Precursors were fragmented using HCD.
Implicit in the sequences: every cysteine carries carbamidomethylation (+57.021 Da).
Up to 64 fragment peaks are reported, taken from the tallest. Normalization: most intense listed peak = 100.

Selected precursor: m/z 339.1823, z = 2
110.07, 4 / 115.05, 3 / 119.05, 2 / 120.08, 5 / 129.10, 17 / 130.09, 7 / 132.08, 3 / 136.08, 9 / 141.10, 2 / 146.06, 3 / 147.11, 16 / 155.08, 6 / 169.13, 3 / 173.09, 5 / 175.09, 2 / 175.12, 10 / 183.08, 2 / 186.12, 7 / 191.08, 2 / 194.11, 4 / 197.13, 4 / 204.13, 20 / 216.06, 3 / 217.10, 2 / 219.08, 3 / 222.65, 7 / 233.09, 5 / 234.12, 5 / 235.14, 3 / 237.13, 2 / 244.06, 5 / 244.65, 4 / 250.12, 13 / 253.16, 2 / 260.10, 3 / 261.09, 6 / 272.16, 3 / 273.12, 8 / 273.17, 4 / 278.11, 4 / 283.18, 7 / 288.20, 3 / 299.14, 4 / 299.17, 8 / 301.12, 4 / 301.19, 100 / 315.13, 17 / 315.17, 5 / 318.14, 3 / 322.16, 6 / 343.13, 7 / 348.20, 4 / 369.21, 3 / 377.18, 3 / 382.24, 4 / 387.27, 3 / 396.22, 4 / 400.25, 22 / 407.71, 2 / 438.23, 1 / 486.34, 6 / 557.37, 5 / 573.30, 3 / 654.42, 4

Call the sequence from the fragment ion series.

The precursor, m/z 339.1823 with charge state 2+, has neutral mass 676.350 Da.

y series | from C-terminus | start H2O + H+ (19.018):
y1 147.11: +128.09 = K
y2 204.13: +57.02 = G
y3 301.19: +97.06 = P
y4 400.25: +99.06 = V
Step from the final y ion to the whole peptide (MH+): 277.11 = a gap (could be N + Y, in either order)

We read the b series from the N-terminus, starting from a proton (1.007):
b2 278.11: +277.10 = a gap (could be N + Y, in either order)
b3 377.18: +99.07 = V
Remainder from the last b ion to MH+ minus water: 282.17 = a stretch of undetermined residues

Reading, N- to C-terminus: <277.10>VPGK (unresolved stretches are given as masses).

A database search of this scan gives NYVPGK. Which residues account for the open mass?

The gap of 277.10 is NY, calculated 277.106.
The peptide's calculated mass is 676.354 Da.

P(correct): 0.90
Explained peaks:
129.10 y_1-H2O
130.09 y_1-NH3
136.08 imm(Y)
147.11 y_1
155.08 int(PG)
169.13 int(VP-CO)
186.12 y_2-H2O
197.13 int(VP)
204.13 y_2
250.12 a_2
260.10 b_2-H2O
261.09 b_2-NH3
278.11 b_2
283.18 y_3-H2O
301.19 y_3
377.18 b_3
382.24 y_4-H2O
400.25 y_4